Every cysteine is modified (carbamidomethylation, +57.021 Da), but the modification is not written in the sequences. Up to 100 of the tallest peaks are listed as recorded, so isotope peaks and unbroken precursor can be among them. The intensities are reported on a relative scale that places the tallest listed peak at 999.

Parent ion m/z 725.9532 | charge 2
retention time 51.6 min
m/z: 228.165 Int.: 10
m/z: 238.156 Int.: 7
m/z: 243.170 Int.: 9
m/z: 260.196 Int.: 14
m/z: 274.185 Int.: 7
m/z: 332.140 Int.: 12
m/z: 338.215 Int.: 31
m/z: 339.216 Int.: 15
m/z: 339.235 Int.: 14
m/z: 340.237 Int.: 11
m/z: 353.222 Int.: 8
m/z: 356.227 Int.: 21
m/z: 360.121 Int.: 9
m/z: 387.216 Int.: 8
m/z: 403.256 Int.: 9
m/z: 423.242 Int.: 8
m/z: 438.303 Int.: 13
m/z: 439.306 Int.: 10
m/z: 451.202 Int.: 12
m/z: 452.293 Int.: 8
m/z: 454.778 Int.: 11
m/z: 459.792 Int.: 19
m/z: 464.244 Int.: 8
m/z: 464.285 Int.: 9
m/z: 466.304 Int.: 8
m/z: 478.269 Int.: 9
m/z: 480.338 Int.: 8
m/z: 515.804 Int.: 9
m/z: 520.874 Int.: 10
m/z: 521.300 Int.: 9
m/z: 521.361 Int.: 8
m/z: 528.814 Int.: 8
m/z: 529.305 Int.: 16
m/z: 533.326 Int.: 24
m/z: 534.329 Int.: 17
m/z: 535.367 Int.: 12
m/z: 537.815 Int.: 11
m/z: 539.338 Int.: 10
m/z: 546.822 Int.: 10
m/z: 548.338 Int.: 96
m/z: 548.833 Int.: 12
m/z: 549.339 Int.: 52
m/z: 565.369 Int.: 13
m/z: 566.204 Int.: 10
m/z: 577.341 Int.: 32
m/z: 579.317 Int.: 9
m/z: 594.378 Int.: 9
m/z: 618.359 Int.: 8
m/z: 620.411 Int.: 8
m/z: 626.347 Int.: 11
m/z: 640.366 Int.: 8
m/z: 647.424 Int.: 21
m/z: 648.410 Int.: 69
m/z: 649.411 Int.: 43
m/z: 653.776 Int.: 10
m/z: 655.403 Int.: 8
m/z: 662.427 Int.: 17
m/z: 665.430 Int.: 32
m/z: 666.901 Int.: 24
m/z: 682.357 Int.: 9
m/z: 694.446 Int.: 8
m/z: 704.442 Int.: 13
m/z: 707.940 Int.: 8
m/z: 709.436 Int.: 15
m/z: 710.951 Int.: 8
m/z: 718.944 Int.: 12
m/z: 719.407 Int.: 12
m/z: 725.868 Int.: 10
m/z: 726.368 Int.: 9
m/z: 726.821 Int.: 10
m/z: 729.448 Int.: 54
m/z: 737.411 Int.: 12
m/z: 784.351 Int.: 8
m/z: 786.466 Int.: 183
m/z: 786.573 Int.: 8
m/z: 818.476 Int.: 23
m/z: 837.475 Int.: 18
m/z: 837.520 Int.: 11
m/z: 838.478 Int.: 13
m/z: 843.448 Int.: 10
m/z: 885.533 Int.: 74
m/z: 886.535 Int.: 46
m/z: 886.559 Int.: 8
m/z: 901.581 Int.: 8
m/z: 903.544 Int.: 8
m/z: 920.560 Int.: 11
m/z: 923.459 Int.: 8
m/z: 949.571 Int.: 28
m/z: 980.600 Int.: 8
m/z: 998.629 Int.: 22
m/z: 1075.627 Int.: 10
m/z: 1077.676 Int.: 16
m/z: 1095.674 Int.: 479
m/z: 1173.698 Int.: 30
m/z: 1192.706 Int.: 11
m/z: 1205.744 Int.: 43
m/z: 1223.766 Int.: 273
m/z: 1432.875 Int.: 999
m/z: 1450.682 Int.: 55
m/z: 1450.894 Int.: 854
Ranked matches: {"QVKPLVGPVSSVLK": "99%"}
Formula: C67H119N17O18
Theoretical neutral mass: 1449.8919 Da
Error: -0.0 ppm
Intensity explained: 59%
Cleavages seen: 9 of 13
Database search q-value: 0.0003
Assignments:
1450.894,p
1095.674,y11
1223.766,y12
786.466,y8
548.338,y11(2+)
885.533,y9
648.410,b6-NH3
729.448,y7
886.535,y9+i
649.411,b6-NH3+i
1205.744,y12-H2O
665.430,b6
338.215,b3-H2O
1173.698,b12-H2O
533.326,y5
998.629,y10
356.227,b3
647.424,b6-H2O
459.792,b9(2+)
534.329,y5+i
1077.676,y11-H2O
339.216,b3-H2O+i
260.196,y2
339.235,int(KPL)
438.303,int(VKPL)
704.442,b7-H2O
537.815,b11-H2O(2+)
546.822,b11(2+)
539.338,y11-H2O(2+)
464.285,int(PLVGP)
243.170,y2-NH3
353.222,b7-NH3(2+)
980.600,y10-H2O

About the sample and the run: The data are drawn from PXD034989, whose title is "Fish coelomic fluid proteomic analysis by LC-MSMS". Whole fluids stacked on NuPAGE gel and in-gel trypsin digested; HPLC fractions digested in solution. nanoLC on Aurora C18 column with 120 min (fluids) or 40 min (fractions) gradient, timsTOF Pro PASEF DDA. Cleavage enzyme: trypsin. For these measurements the instrument was timsTOF Pro.